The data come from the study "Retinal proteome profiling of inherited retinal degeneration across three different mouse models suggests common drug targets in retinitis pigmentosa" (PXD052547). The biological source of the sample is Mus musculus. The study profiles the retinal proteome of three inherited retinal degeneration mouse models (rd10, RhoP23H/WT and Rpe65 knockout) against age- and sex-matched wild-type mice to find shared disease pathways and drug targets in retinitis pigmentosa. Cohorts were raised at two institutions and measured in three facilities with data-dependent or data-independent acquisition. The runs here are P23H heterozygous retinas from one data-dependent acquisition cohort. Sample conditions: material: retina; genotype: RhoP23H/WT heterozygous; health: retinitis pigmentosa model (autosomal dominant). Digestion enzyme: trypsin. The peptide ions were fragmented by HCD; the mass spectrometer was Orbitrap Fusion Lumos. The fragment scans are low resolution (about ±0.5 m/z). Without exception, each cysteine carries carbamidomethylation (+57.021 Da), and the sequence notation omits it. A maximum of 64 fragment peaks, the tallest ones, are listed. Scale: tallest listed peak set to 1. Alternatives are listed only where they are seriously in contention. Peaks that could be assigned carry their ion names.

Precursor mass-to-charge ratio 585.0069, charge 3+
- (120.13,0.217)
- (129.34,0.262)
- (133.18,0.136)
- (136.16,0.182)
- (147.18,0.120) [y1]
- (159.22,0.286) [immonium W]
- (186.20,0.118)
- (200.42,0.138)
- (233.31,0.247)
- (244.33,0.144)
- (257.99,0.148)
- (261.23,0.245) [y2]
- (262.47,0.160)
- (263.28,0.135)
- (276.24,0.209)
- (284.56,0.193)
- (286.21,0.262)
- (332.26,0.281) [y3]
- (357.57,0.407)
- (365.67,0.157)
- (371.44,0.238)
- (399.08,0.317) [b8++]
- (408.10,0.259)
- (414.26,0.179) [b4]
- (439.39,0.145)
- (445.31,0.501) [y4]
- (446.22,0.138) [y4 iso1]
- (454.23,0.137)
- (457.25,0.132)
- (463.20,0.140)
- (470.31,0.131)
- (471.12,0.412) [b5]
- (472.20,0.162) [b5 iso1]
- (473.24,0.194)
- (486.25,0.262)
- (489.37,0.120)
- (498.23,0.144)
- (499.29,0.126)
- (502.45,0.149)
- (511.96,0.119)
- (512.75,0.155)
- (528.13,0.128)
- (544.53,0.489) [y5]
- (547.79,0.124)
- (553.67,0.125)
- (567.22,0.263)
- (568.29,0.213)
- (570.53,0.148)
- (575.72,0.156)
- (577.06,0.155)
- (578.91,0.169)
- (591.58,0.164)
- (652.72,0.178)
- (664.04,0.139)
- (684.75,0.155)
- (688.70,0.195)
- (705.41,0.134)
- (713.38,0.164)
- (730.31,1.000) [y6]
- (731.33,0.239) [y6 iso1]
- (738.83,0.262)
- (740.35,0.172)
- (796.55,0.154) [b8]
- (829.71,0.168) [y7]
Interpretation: KVSVGPLDQVWVIANK
Probability: 0.99
Other contenders: none in contention
Chemical formula: C81H133N21O22; Cleavages seen: 10 of 15; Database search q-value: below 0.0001; Taxon: Mus musculus; Neutral mass: 1751.999 Da; Residues whose order the peaks leave open: K1-V4, P6-D8